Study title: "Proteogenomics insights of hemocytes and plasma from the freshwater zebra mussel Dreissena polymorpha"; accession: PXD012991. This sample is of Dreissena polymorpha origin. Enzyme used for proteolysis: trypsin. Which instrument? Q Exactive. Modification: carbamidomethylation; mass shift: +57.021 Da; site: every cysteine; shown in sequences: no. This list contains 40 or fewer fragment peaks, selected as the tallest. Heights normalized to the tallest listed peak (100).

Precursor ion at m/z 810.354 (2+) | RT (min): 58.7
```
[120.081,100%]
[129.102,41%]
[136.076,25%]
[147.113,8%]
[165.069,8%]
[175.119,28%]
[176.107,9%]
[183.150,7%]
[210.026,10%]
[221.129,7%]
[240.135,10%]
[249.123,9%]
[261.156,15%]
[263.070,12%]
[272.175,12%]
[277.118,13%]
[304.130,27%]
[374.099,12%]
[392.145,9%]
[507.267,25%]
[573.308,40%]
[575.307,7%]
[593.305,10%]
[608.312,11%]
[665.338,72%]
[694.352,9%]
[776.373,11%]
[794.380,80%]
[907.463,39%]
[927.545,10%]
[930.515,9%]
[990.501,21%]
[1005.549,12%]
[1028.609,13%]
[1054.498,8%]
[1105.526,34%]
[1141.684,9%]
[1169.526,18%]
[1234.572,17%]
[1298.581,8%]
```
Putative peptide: SSFEDM(+15.99)IEGTGFQR (0.99)
Modifications: oxidation on M6 | Molecular formula: C68H102N18O26S | Share of listed intensity explained: 65% | Bonds covered: 8 of 13 | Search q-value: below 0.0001 | Species: Dreissena polymorpha | Neutral mass: 1618.693 Da | Order not fixed by the main ion series: S1-E4, G11-Q13
Peak identities:
```
[120.081,100%] [immonium F]
[129.102,41%] [?]
[136.076,25%] [?]
[147.113,8%] [?]
[165.069,8%] [?]
[175.119,28%] [y1]
[176.107,9%] [?]
[183.150,7%] [?]
[210.026,10%] [?]
[221.129,7%] [?]
[240.135,10%] [?]
[249.123,9%] [internal-FE-CO]
[261.156,15%] [?]
[263.070,12%] [internal-DM(+15.99)]
[272.175,12%] [?]
[277.118,13%] [internal-FE]
[304.130,27%] [b3-H2O]
[374.099,12%] [?]
[392.145,9%] [internal-FED]
[507.267,25%] [y4]
[573.308,40%] [?]
[575.307,7%] [?]
[593.305,10%] [?]
[608.312,11%] [y5]
[665.338,72%] [y6]
[694.352,9%] [?]
[776.373,11%] [y7-H2O]
[794.380,80%] [y7]
[907.463,39%] [y8]
[927.545,10%] [?]
[930.515,9%] [?]
[990.501,21%] [y9-CH4SO]
[1005.549,12%] [?]
[1028.609,13%] [?]
[1054.498,8%] [y9]
[1105.526,34%] [y10-CH4SO]
[1141.684,9%] [?]
[1169.526,18%] [y10]
[1234.572,17%] [y11-CH4SO]
[1298.581,8%] [?]
```